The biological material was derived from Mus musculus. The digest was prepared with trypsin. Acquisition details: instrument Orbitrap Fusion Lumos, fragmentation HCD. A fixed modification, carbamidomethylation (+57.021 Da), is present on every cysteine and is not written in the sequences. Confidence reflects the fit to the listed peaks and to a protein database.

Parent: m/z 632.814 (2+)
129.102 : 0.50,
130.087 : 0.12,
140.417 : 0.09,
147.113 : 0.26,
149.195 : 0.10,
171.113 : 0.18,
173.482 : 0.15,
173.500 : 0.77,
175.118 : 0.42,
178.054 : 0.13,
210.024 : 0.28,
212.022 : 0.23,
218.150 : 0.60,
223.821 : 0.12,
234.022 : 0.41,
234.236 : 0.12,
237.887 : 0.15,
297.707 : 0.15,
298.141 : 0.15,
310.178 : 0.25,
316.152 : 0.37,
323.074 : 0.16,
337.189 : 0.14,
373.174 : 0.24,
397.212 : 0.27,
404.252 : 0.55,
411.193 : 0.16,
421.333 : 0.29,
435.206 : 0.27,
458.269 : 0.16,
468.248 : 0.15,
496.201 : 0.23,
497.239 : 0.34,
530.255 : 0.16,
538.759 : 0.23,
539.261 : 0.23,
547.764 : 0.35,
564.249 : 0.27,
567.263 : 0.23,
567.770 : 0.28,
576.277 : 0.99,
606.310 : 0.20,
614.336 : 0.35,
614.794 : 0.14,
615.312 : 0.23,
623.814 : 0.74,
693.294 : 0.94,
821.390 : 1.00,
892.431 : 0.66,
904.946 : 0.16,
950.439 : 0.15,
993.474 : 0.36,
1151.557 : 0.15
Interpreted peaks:
m/z 175.12: y1 +R
m/z 435.21: y3 +ME
m/z 564.25: y4 +E
m/z 693.29: y5 +E
m/z 821.39: y6 +K
m/z 411.19: y6²⁺
m/z 892.43: y7 +A
m/z 993.47: y8 +T
m/z 497.24: y8²⁺
m/z 547.76: y9²⁺ +T
m/z 1151.56: y10 +G
m/z 576.28: y10²⁺
m/z 171.11: b2 +LG
m/z 538.76: y9-H2O²⁺
m/z 567.26: y10-H2O²⁺
m/z 567.77: y10-NH3²⁺
m/z 623.81: precursor-H2O²⁺
m/z 539.26: y9-H2O²⁺ M+1
Peptide call: LGTTAKEEMER
Match confidence: 99%
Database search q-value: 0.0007
Protein match: Succinate dehydrogenase cytochrome b560 subunit, mitochondrial (Sdhc, Q9CZB0)
Precursor neutral mass: 1263.613 Da
Residues the ladder does not order: M9-E10